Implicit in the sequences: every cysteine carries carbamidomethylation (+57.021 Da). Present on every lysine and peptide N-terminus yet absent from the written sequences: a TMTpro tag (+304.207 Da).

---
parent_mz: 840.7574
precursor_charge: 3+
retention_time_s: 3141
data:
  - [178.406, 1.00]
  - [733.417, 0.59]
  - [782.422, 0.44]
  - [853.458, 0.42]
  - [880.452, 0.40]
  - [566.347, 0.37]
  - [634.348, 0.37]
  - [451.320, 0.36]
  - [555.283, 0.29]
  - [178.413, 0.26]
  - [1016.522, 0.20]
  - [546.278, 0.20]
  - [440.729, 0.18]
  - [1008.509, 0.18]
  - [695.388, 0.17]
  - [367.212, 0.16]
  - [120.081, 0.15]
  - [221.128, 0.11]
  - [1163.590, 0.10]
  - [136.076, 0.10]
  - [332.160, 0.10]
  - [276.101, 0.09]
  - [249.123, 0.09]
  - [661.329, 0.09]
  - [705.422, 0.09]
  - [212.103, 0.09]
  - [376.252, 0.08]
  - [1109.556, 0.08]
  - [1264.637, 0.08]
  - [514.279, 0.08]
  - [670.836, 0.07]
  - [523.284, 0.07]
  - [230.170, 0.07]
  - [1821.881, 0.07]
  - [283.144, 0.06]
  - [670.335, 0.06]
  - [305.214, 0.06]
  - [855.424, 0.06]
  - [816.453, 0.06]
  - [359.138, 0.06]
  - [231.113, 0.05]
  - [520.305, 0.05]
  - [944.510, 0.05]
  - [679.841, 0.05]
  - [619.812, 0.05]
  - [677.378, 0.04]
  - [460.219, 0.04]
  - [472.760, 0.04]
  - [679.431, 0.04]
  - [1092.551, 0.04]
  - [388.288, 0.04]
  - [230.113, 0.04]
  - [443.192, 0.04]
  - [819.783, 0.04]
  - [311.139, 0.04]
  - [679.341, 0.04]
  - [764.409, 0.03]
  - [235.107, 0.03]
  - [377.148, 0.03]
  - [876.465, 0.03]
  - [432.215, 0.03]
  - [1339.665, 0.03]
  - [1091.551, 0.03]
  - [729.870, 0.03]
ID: AGSNVM[Oxidation]QTFTFYASEDK
Posterior probability: 0.99
Also possible: none found
Modified residues: oxidation on M6
Theoretical neutral mass: 2519.2499 Da
Error: +0.2 ppm
Bond coverage: 15 of 16
Protein match: Betaine--homocysteine S-methyltransferase 1 (BHMT, Q93088)
Protein's organism: Homo sapiens
Measured neutral mass: 2519.250 Da
Order not fixed by the main ion series: G2-S3
Peak identities: 120.08 = immonium F, 136.08 = immonium Y, 212.10 = QT-H2O internal, 221.13 = TF-CO internal, 230.11 = QT internal, 231.11 = TF-H2O internal, 235.11 = YA internal, 249.12 = TF internal, 276.10 = M[Oxidation]Q internal, 283.14 = FY-CO internal, 305.21 = whole tag, 311.14 = FY internal, 359.14 = M[Oxidation]QT-H2O internal, 376.25 = b1, 377.15 = M[Oxidation]QT internal, 451.32 = y1, 520.31 = b3, 566.35 = y2, 634.35 = b4, 677.38 = y3-H2O, 695.39 = y3, 705.42 = a5, 733.42 = b5, 764.41 = y4-H2O, 782.42 = y4, 816.45 = b6-CH4SO, 853.46 = y5, 880.45 = b6, 944.51 = b7-CH4SO, 1008.51 = b7, 1016.52 = y6, 1091.55 = b8-H2O, 1092.55 = b8-H2O iso1, 1109.56 = b8, 1163.59 = y7, 1264.64 = y8, 1339.67 = b10-H2O

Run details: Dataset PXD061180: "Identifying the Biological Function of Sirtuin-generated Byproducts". The biological material was derived from Homo sapiens. Recorded for this sample: strain: HCT116; material: cell lysate; extract: soluble fraction after 48-58 °C heat gradient; multiplexed treatments: water control, O-acetyl-ADP-ribose, ADP-ribose, nicotinamide, NAD, AMP (1 mM each). The peptides result from digestion with trypsin. Which instrument and fragmentation? Orbitrap Fusion Lumos and HCD.